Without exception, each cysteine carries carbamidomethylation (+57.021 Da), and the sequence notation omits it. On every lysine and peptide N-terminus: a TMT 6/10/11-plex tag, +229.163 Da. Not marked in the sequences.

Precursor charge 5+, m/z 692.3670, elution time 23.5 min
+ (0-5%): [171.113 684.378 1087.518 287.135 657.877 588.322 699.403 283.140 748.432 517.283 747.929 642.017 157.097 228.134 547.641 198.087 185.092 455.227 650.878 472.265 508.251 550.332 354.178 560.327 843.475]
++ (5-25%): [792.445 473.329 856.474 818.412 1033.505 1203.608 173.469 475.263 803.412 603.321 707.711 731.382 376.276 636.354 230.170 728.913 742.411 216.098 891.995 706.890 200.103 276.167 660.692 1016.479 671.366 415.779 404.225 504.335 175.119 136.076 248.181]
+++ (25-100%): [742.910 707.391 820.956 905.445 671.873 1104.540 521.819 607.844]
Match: VGSKPN[Deamidated]GN[Deamidated]GAAAVGAATGGASVVAQSSQQAQTR
Chance of being right: 95%
PTMs: deamidation on N6 and deamidation on N8 | Mass error: +0.7 ppm | Explained intensity: 76% | Bonds covered: 23 of 32 | Protein match: Membrane protein (Ptm1)-like protein (CTHT_0070800, G0SFH1) | Residues whose order the peaks leave open: V1-K4, P5-N6, T17-V22
Matched peaks: 157.10 -> int(VG); 171.11 -> int(AV); 175.12 -> y1; 198.09 -> int(QS-18); 200.10 -> int(AQ); 216.10 -> int(QS); 228.13 -> int(AVG); 230.17 -> whole tag; 276.17 -> y2; 287.14 -> int(AQS); 404.23 -> y3; 415.78 -> b4(2+); 475.26 -> y4; 508.25 -> y9-18(2+); 521.82 -> b6(2+); 550.33 -> b7(2+); 603.32 -> y5; 607.84 -> b8(2+); 636.35 -> b9(2+); 671.87 -> b10(2+); 707.39 -> b11(2+); 731.38 -> y6; 742.91 -> b12(2+); 792.45 -> b13(2+); 818.41 -> y7; 820.96 -> b14(2+); 856.47 -> b15(2+); 892.00 -> b16(2+); 905.45 -> y8; 1016.48 -> y9-17; 1033.51 -> y9; 1087.52 -> y10-17; 1104.54 -> y10; 1203.61 -> y11

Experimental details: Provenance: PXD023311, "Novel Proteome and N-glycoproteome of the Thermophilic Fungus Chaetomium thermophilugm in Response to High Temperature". The origin of the sample is Thermochaetoides thermophila. Experimental condition: strain: CGMCC 3.17990; material: mycelium; medium: CCM medium; time: 3 days growth; temperature: 30, 50 and 55 °C mixed in one TMT set; fraction: 1. Peptides were generated by digestion with trypsin. The spectra come from Q Exactive Plus, and fragmentation was by HCD.